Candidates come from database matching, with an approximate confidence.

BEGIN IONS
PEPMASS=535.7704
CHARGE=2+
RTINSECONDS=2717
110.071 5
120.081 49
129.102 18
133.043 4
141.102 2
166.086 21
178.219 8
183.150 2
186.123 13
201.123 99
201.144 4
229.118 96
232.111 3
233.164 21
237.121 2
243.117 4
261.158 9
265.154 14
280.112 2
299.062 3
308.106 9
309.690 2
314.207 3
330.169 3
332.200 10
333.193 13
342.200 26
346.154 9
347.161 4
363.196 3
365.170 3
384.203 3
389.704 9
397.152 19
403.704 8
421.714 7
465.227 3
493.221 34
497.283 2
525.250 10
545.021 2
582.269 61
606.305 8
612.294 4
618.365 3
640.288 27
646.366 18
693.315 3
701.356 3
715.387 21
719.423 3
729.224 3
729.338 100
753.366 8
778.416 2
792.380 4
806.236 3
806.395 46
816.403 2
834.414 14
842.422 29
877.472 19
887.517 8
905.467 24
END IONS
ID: DLIFQKC[Carbamidomethyl]F
Estimated confidence: fairly high, 95%
Elemental formula: C50H75N11O13S | Theoretical neutral mass: 1069.5267 Da | Error: -0.4 ppm | Explained intensity: 55% | Bond coverage: 4 of 7 | Precursor neutral mass: 1069.526 Da | Order taken from the database: D1-L2, Q5-C7
Ions assigned: y5 at 729.338, a2 at 201.123, b2 at 229.118, y4 at 582.269, immonium F at 120.081, y6 at 842.422, b3 at 342.200, y1 at 166.086, int IF-CO at 233.164, int IF at 261.158, y2-H2O at 308.106, y6++ at 421.714, immonium C(cam) at 133.043, y5++ at 365.170, a3 at 314.207

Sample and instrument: Sample conditions: run type: standard; material: synthetic tryptic peptide pool. Mass spectrometer: Orbitrap Fusion ETD. Fragmentation method: HCD. The peptides are synthetic standards.